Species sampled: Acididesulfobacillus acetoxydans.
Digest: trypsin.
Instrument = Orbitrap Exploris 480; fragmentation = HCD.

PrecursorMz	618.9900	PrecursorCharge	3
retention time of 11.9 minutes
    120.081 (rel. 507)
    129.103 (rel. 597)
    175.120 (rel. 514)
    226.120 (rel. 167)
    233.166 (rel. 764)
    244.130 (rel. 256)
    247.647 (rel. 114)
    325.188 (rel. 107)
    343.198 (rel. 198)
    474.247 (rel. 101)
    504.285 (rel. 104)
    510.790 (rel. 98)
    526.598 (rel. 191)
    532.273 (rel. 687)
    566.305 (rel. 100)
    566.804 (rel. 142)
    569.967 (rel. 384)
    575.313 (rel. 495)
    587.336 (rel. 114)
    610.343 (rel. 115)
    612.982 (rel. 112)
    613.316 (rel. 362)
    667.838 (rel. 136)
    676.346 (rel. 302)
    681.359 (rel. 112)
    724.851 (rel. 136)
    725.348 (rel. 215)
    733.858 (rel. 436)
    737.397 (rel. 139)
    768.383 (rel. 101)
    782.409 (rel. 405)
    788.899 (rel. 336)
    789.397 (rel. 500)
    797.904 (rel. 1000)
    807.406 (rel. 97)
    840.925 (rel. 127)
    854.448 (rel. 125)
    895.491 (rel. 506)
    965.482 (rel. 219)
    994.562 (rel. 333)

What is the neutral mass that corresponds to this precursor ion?
With 1.00728 as the proton mass, (m/z − 1.00728) × 3 = 1853.948 Da.

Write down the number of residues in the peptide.
The peptide is 14 residues long.

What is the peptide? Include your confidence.
1) FIKDSDERQLEYRR, probability 99%

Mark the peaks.
797.904 y12++ | 233.166 a2 | 532.273 y12+++ | 175.120 y1 | 120.081 F immonium | 789.397 y12-NH3++ | 575.313 y8++ | 733.858 y11++ | 569.967 y13+++ | 613.316 precursor-NH3+++ | 788.899 y12-H2O++ | 676.346 y10++ | 244.130 b4-NH3++ | 725.348 y11-NH3++ | 566.804 y8-NH3++ | 724.851 y11-H2O++ | 840.925 b13++ | 854.448 y13++ | 247.647 y3++ | 612.982 precursor-H2O+++ | 504.285 b4 | 566.305 y8-H2O++ | 510.790 y7++
Likely interfering peptide: DKVITSGGIYGK (2+), giving 343.198 b3 | 681.359 y7 | 782.409 y8 | 895.491 y9 | 994.562 y10